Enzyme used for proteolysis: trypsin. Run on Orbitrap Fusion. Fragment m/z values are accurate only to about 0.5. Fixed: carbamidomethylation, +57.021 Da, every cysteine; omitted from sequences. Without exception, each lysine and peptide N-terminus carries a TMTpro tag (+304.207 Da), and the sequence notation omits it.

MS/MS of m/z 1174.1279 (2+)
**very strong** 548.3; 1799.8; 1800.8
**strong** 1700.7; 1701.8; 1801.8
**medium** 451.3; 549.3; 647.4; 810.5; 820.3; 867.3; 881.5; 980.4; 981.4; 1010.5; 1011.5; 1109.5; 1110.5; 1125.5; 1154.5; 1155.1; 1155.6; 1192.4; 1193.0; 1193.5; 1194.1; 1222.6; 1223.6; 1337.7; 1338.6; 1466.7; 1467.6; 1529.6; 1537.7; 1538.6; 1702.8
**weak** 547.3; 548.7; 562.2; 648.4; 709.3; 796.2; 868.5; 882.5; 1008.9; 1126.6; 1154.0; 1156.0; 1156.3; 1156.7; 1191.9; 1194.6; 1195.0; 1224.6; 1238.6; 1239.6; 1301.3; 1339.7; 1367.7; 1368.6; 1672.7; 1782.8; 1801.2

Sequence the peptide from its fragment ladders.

Neutral precursor mass: 2346.241 Da, from m/z 1174.1279 at charge 2+.

Stepping through the y ions from the C-terminus, beginning from water plus a proton (19.018):
y1 451.3: +432.3 = K(+304.21)
y2 548.3: +97.0 = P
y3 647.4: +99.1 = V
y4 810.5: +163.1 = Y
y5 881.5: +71.0 = A
y6 1010.5: +129.0 = E
y7 1125.5: +115.0 = D
y8 1238.6: +113.1 = L/I
y9 1367.7: +129.1 = E
From the final y ion to the whole peptide (MH+): 979.5 = a gap of unknown composition

The b series goes from the N-terminus, and its starting value is a proton (1.007):
b2 562.2: +561.2 = possibly A + W, or C(+57.02) + P, or E + Q, or R + T, after taking off the terminal +304.21 (order not shown)
b3 709.3: +147.1 = F
b4 796.2: +86.9 = S
b5 867.3: +71.1 = A
b6 980.4: +113.1 = L/I
b7 1109.5: +129.1 = E
b8 1222.6: +113.1 = L/I
b9 1337.7: +115.1 = D
b10 1466.7: +129.0 = E
b11 1537.7: +71.0 = A
b12 1700.7: +163.0 = Y
b13 1799.8: +99.1 = V
(MH+ - H2O) less the final b ion: 529.4 = possibly K(+304.21) + P (order not shown)

That gives [gap 561.2]FSALELDEAYVPK; these steps do not settle the rest. L stands for leucine or isoleucine, which have the same mass.

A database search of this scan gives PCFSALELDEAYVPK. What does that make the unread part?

561.2: [TMTpro]-PC[Carbamidomethyl], 561.291 by calculation
Total: 2346.243 Da calculated, 2346.241 Da from the precursor.

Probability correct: 0.99
Ions assigned:
y_1: 451.3
y_2: 548.3
y_3: 647.4
y_4: 810.5
y_5: 881.5
y_6: 1010.5
y_7: 1125.5
y_8: 1238.6
y_9: 1367.7
y_12 2+: 820.3
b_2: 562.2
b_3: 709.3
b_4: 796.2
b_5: 867.3
b_6: 980.4
b_7: 1109.5
b_8: 1222.6
b_9: 1337.7
b_10: 1466.7
b_11: 1537.7
b_12: 1700.7
b_13: 1799.8
b_13-NH3: 1782.8
a_12: 1672.7
y_3 isotope: 648.4
b_5 isotope: 868.5
y_5 isotope: 882.5
b_6 isotope: 981.4
y_6 isotope: 1011.5
b_7 isotope: 1110.5
y_7 isotope: 1126.6
b_8 isotope: 1223.6
y_8 isotope: 1239.6
b_9 isotope: 1338.6
y_9 isotope: 1368.6
b_10 isotope: 1467.6
b_11 isotope: 1538.6
b_12 isotope: 1701.8
b_13 isotope: 1800.8